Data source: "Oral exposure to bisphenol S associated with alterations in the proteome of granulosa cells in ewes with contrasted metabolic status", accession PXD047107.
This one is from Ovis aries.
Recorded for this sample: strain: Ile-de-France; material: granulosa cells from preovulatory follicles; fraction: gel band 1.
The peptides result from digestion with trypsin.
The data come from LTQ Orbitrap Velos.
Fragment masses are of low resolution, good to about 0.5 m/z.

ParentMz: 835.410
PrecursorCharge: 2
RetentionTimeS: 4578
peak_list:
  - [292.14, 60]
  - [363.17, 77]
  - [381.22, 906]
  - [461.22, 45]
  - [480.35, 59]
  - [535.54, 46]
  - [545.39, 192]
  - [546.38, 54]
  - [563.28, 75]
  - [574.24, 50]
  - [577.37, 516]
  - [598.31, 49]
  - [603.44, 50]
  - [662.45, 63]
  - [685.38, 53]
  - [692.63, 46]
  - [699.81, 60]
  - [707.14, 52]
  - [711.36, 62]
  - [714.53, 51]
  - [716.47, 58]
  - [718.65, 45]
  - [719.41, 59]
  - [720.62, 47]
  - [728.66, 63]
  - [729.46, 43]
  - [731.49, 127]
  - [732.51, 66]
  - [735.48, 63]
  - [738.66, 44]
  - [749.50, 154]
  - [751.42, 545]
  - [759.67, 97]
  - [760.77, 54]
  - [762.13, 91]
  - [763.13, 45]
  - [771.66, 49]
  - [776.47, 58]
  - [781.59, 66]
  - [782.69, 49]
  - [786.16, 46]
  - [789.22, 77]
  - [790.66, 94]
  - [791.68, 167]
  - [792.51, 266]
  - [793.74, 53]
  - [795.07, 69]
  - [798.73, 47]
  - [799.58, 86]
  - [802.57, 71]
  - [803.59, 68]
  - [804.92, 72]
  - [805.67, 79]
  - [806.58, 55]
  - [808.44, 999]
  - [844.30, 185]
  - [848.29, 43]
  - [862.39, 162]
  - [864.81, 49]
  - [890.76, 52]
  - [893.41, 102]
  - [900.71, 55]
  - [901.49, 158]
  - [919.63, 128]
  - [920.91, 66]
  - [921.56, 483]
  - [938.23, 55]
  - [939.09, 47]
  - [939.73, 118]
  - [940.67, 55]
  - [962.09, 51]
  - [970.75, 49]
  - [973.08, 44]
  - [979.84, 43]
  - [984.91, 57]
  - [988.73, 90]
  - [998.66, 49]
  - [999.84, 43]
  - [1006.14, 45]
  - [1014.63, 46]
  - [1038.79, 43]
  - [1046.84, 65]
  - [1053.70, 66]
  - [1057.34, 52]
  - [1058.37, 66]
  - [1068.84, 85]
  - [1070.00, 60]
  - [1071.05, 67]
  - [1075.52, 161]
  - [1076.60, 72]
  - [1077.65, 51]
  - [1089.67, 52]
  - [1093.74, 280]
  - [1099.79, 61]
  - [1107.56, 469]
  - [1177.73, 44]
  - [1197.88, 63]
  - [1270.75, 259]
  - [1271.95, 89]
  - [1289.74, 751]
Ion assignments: 808.44 is y8, 381.22 is y4, 1289.74 is b11, 751.42 is y7, 577.37 is y6, 921.56 is y9, 1107.56 is y10, 1093.74 is b9, 1270.75 is y11, 545.39 is b5-H2O, 862.39 is b7, 1075.52 is b9-H2O, 901.49 is b8-H2O, 749.50 is b6, 919.63 is b8, 731.49 is b6-H2O, 1271.95 is y11 isotope, 563.28 is b5, 480.35 is y5
Candidates: {"SIAQYWLGC[Propionamide]PVPGHA": "90%"}
Bonds covered: 8 of 14
Protein: Uncharacterized protein (JEQ12_003274, A0A6P7EIG0)